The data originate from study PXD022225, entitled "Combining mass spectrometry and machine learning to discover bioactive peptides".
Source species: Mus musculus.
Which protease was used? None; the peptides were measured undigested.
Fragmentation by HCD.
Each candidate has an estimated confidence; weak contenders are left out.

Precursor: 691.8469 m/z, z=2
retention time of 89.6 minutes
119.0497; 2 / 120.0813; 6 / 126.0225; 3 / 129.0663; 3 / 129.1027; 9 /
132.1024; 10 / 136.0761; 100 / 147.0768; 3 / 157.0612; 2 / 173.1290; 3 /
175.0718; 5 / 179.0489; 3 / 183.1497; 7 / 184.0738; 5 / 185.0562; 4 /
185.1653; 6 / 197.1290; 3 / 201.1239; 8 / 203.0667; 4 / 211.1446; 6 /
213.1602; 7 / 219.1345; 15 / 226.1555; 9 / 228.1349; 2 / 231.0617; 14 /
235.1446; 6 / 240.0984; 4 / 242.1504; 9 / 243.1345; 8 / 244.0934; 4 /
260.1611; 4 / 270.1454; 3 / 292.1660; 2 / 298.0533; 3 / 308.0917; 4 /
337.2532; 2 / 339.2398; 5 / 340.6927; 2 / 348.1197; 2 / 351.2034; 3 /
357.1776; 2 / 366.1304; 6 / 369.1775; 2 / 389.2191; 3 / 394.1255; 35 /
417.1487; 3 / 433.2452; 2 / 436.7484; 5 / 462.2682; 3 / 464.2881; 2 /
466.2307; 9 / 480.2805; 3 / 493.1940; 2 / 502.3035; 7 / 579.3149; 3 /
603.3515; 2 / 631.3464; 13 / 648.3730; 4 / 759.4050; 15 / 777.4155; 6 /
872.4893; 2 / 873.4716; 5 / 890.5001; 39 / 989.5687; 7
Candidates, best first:
#1 DDYVPKLYEQL | 0.99
PTMs: none | Formula: C64H95N13O21 | Calculated monoisotopic mass: 1381.6765 Da | Mass error: +2.0 ppm | Matched intensity: 63% | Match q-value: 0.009 | From protein: Phosphatidylethanolamine-binding protein 1 (Pebp1, P70296) | Stretches of unproven order: P5-E9
Explained peaks:
136.0761 → imm Y
890.5001 → y7
394.1255 → b3
759.4050 → internal-PKLYEQ
231.0617 → b2
631.3464 → internal-PKLYE
132.1024 → y1
226.1555 → internal-PK
242.1504 → y2-H2O
243.1345 → y2-NH3
989.5687 → y8
502.3035 → internal-PKLY
366.1304 → a3
873.4716 → y7-NH3
436.7484 → y7-H2O++
339.2398 → internal-PKL
260.1611 → y2
203.0667 → a2
197.1290 → internal-VP
493.1940 → b4
872.4893 → y7-H2O